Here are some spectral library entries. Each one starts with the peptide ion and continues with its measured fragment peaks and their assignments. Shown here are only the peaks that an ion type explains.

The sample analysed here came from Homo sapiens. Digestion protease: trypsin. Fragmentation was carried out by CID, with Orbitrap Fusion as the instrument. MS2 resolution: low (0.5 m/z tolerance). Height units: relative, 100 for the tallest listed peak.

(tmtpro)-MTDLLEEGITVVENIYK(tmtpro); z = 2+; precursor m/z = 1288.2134
    451.38 (52) "y(1)"
    614.43 (60) "y(2)"
    652.38 (68) "b(3)"
    765.47 (49) "b(4)"
    841.56 (36) "y(4)"
    878.61 (49) "b(5)"
    970.66 (71) "y(5)"
    971.65 (27) "y(5) isotope"
    1007.61 (69) "b(6)"
    1008.67 (26) "b(6) isotope"
    1069.68 (100) "y(6)"
    1070.72 (53) "y(6) isotope"
    1136.62 (98) "b(7)"
    1137.63 (42) "b(7) isotope"
    1168.70 (48) "y(7)"
    1169.72 (26) "y(7) isotope"
    1193.70 (76) "b(8)"
    1194.69 (53) "b(8) isotope"
    1269.84 (88) "y(8)"
    1306.81 (66) "b(9)"
    1307.84 (38) "b(9) isotope"
    1407.94 (36) "b(10)"
    1408.82 (31) "b(10) isotope"
    1421.93 (23) "y(10)-H2O"
    1439.92 (74) "y(10)"
    1441.01 (58) "y(10) isotope"
    1488.86 (87) "b(11)-H2O"
    1489.89 (58) "b(11)-H2O isotope"
    1569.06 (40) "y(11)"
    1569.98 (43) "y(11) isotope"
    1605.96 (46) "b(12)"
    1606.89 (38) "b(12) isotope"
    1698.03 (33) "y(12)"
    1699.04 (36) "y(12) isotope"
    1924.11 (43) "y(14)"
    1925.16 (31) "y(14) isotope"
Chance of being right: 99%